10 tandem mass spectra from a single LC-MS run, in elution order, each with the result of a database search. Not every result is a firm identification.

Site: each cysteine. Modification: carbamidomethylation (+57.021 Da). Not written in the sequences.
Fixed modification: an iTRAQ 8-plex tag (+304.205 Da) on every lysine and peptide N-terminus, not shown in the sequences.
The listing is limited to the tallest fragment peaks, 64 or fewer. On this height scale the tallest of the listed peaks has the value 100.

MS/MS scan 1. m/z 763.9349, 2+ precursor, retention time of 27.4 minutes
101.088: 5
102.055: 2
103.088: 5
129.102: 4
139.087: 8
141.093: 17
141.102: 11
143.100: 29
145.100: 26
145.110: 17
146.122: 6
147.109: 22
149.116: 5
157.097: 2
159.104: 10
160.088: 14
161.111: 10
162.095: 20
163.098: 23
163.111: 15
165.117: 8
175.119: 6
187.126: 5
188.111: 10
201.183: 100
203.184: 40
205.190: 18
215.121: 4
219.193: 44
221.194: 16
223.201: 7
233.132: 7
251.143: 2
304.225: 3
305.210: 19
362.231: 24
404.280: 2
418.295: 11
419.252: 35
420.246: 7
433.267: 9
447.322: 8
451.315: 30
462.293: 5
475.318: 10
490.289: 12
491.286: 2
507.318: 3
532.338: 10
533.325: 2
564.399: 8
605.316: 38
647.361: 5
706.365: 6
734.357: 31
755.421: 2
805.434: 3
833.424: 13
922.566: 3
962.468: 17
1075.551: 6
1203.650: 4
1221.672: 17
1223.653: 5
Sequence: NADEVELK selected as M+1
ID confidence: very high, 99%
Explained peaks:
451.315: y1
564.399: y2
419.252: b1
490.289: b2
605.316: b3
734.357: b4
833.424: b5
962.468: b6
1075.551: b7
462.293: a2
706.365: a4
805.434: a5
102.055: immonium E
305.210: cleaved tag

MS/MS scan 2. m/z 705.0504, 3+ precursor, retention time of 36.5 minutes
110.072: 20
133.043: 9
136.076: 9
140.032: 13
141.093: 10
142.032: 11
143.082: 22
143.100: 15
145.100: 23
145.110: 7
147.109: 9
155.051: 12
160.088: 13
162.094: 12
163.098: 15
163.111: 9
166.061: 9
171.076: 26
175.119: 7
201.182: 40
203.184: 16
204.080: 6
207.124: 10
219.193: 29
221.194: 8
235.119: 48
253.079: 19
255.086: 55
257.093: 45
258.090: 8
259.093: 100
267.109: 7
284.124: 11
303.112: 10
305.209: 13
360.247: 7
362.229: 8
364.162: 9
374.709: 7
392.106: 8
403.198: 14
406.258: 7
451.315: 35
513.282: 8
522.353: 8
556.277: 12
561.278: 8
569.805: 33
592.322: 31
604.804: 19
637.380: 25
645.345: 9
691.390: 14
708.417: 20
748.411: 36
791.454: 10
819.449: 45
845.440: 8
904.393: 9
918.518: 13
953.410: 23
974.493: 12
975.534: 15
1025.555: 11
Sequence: TGEVGAVGP[Oxidation]P[Oxidation]GFAGEK
ID confidence: moderate, 75%
Explained peaks:
451.315: y1
637.380: y3
708.417: y4
1025.555: y7
513.282: y7²⁺
569.805: y8²⁺
406.258: b1
592.322: b3
691.390: b4
748.411: b5
819.449: b6
918.518: b7
975.534: b8
845.440: y15-H2O²⁺
791.454: a6
284.124: internal GP[Oxidation]P[Oxidation]
305.209: cleaved tag

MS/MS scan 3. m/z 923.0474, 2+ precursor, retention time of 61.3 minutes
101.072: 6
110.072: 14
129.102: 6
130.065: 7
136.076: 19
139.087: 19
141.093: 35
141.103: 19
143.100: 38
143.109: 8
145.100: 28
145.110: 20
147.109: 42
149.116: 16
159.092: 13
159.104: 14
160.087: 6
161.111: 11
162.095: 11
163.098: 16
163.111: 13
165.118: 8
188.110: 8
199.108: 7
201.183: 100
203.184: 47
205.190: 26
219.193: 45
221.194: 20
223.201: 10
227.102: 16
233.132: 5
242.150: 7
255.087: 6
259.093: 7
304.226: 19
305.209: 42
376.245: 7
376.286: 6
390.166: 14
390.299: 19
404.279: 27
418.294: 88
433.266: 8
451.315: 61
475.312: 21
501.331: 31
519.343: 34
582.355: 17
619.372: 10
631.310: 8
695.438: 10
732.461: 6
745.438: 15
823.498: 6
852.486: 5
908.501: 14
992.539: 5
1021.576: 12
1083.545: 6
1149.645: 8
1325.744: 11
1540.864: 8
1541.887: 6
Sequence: LTPEYLQLMK selected as M+1
ID confidence: very high, 99%
Explained peaks:
451.315: y1
582.355: y2
695.438: y3
823.498: y4
1325.744: y8
418.294: b1
519.343: b2
745.438: b4
908.501: b5
1021.576: b6
1149.645: b7
501.331: b2-H2O
390.299: a1
390.166: internal PEY
631.310: internal PEYLQ
101.072: immonium Q
136.076: immonium Y
305.209: cleaved tag

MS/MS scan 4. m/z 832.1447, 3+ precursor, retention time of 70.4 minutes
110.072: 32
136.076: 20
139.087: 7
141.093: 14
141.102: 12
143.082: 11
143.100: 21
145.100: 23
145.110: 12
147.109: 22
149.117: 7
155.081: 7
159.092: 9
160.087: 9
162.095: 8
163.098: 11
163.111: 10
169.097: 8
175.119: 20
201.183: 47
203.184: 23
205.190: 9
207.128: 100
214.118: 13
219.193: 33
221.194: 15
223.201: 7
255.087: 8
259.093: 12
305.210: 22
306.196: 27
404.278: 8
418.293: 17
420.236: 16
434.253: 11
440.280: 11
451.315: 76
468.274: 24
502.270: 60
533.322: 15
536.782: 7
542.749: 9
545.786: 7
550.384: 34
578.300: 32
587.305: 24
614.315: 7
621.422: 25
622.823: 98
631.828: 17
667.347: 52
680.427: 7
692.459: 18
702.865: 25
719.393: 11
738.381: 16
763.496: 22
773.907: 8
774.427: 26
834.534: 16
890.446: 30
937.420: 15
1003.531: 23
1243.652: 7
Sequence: DIGEGNLSTAAAAALAAAAVK selected as M+1
ID confidence: very high, 99%
Explained peaks:
451.315: y1
550.384: y2
621.422: y3
692.459: y4
763.496: y5
834.534: y6
420.236: b1
533.322: b2
719.393: b4
890.446: b6
1003.531: b7
214.118: internal AAA
305.210: cleaved tag

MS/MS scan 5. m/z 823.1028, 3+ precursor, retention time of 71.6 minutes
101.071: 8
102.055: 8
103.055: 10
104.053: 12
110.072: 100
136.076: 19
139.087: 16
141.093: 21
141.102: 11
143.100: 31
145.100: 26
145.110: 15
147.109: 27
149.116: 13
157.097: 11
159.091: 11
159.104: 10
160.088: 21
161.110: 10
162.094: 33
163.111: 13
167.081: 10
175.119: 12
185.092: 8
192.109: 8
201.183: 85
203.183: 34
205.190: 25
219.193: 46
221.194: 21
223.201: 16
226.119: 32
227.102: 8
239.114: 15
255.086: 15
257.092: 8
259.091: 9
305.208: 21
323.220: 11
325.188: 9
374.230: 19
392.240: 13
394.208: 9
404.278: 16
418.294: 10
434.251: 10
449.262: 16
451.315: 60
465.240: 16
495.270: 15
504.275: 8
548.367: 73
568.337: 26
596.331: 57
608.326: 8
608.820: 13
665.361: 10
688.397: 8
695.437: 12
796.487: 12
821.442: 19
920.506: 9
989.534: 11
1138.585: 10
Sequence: SGFPQVSMFFTHTFPK selected as M+1
ID confidence: very high, 99%
Explained peaks:
451.315: y1
548.367: y2
695.437: y3
796.487: y4
392.240: b1
449.262: b2
596.331: b3
821.442: b5
920.506: b6
1138.585: b8
989.534: b7-H2O
568.337: a3
101.071: immonium Q
104.053: immonium M
110.072: immonium H
305.208: cleaved tag

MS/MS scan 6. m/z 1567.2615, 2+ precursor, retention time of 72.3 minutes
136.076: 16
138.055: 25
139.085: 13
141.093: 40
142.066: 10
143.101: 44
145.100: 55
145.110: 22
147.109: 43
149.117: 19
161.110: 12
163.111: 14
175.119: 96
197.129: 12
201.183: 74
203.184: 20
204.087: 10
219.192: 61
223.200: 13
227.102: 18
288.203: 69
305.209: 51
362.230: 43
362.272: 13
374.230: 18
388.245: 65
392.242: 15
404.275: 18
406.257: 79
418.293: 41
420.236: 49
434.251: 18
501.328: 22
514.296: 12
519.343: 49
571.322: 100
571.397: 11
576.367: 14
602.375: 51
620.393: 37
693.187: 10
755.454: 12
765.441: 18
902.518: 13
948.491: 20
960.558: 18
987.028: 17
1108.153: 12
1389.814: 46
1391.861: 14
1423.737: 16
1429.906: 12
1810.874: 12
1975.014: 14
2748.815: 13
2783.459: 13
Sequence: TLTYFNYDQSGDFQTVTFEGPEIR selected as M+1
ID confidence: high, 90%
Explained peaks:
175.119: y1
288.203: y2
514.296: y4
571.322: y5
948.491: y8
1423.737: y12
1810.874: y16
406.257: b1
519.343: b2
620.393: b3
501.328: b2-H2O
602.375: b3-H2O
765.441: b4-H2O
136.076: immonium Y

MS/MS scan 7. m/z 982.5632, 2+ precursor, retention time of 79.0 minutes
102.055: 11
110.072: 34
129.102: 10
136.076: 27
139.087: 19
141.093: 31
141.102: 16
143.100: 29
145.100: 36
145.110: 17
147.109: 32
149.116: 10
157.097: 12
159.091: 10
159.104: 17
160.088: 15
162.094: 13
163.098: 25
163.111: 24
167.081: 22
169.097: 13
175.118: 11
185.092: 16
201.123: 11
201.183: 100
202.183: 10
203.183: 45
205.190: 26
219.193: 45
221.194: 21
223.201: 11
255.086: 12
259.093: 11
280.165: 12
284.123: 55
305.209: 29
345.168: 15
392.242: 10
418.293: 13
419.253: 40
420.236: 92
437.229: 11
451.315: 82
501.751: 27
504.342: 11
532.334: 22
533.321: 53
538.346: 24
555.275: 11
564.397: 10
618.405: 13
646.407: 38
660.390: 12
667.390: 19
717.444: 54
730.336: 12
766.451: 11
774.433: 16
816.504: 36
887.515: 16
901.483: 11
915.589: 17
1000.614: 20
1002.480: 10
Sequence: DLLAVVFYGTEK selected as M+1
ID confidence: very high, 99%
Explained peaks:
451.315: y1
901.483: y5
420.236: b1
533.321: b2
646.407: b3
717.444: b4
816.504: b5
915.589: b6
392.242: a1
618.405: a3
102.055: immonium E
136.076: immonium Y
305.209: cleaved tag

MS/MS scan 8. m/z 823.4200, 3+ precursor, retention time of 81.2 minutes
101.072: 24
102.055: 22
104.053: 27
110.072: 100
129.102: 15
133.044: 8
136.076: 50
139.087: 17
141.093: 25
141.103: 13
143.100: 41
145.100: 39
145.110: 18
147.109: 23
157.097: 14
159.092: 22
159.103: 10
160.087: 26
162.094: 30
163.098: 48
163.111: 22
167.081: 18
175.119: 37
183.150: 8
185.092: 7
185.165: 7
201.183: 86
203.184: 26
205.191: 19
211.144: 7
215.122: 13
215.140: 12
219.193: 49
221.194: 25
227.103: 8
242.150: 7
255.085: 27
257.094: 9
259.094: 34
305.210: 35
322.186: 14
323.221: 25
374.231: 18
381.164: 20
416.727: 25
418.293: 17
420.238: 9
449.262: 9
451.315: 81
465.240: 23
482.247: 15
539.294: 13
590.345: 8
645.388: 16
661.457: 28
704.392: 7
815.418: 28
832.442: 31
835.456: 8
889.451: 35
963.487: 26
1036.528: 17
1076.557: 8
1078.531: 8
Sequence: SGPVEDFVSLAM[Oxidation]VGGHLEFR selected as M+1
ID confidence: moderate, 70%
Explained peaks:
175.119: y1
322.186: y2
815.418: y7
449.262: b2
645.388: b4
889.451: b6
1036.528: b7
102.055: immonium E
104.053: immonium M
110.072: immonium H

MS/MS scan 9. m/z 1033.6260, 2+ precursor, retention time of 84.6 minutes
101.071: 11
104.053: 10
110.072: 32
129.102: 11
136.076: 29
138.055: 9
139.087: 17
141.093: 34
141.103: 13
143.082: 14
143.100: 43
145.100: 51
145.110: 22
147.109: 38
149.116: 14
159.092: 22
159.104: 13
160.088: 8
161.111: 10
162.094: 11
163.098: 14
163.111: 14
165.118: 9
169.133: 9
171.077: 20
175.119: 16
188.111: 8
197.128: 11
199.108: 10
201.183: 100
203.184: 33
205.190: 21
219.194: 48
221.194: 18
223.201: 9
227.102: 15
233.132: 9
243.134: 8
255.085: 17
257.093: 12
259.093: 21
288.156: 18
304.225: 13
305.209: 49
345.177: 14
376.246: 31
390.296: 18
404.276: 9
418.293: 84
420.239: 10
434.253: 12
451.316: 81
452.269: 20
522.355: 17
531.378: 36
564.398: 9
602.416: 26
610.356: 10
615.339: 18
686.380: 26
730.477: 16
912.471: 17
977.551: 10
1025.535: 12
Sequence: ILAQATSDLVNAIK selected as M+1
ID confidence: moderate, 65%
Explained peaks:
451.316: y1
564.398: y2
418.293: b1
531.378: b2
602.416: b3
730.477: b4
390.296: a1
101.071: immonium Q
305.209: cleaved tag

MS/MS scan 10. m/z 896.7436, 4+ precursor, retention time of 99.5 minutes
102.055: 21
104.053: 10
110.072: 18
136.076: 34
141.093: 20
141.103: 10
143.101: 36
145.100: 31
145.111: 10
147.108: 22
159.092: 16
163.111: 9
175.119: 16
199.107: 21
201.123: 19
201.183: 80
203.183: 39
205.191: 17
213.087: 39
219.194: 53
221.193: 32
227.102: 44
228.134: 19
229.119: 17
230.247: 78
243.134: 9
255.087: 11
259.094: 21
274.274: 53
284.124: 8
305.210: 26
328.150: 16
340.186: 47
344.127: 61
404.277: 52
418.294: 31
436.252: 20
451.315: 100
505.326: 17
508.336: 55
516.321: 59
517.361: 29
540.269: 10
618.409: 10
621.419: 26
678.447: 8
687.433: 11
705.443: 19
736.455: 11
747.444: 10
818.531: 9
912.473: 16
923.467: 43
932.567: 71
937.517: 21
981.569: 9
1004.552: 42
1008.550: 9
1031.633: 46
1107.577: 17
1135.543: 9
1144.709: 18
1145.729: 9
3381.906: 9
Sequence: VLSTLNVLVTPELLETGVECTASNDLGK selected as M+3
ID confidence: high, 90%
Explained peaks:
451.315: y1
508.336: y2
621.419: y3
736.455: y4
937.517: y6
1008.550: y7
404.277: b1
517.361: b2
705.443: b4
818.531: b5
932.567: b6
1031.633: b7
1144.709: b8
687.433: b4-H2O
328.150: internal TPE
340.186: internal PEL
102.055: immonium E
305.210: cleaved tag

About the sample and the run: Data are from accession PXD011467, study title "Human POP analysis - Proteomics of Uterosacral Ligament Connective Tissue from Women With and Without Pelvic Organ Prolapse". The sample was prepared from Homo sapiens. Conditions of this sample: material: uterosacral ligament connective tissue. The proteins were cleaved with trypsin. Instrument = Q Exactive.